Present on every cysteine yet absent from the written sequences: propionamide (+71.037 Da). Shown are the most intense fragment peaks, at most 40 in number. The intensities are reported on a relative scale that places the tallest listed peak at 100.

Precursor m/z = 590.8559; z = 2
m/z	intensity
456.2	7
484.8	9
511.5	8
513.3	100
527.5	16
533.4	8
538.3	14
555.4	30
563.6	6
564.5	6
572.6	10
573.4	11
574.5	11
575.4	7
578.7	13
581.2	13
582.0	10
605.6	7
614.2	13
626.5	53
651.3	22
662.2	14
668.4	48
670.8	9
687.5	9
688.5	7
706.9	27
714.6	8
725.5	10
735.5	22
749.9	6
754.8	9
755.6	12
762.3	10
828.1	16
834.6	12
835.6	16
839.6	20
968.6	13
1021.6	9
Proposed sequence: VLENVIPQIR
Match confidence: near certain, 99%
Not ruled out: nothing close
Modifications: none
Formula: C53H93N15O15
Monoisotopic mass: 1179.6976 Da
Mass error: -0.3 ppm
Observed mass: 1179.697 Da
Order taken from the database: V1-L2, P7-R10
Labelled peaks:
mz,ion
456.2,b4
484.8,y8²⁺
513.3,y4
538.3,b5-NH3
555.4,b5
626.5,y5
668.4,b6
725.5,y6
839.6,y7
968.6,y8

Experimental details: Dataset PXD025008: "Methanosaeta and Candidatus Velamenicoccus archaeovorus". Sample conditions: run type: fraction series; organism: Methanosaeta and Candidatus Velamenicoccus archaeovorus (enrichment culture); material: cells; medium: methanogenic medium with limonene as carbon source; extract: 10 000 S pellet (10kS cells); fraction: gel slice 02. Digestion: trypsin. Spectra from LTQ Orbitrap Velos, fragmentation method CID. Fragment m/z values are accurate only to about 0.5.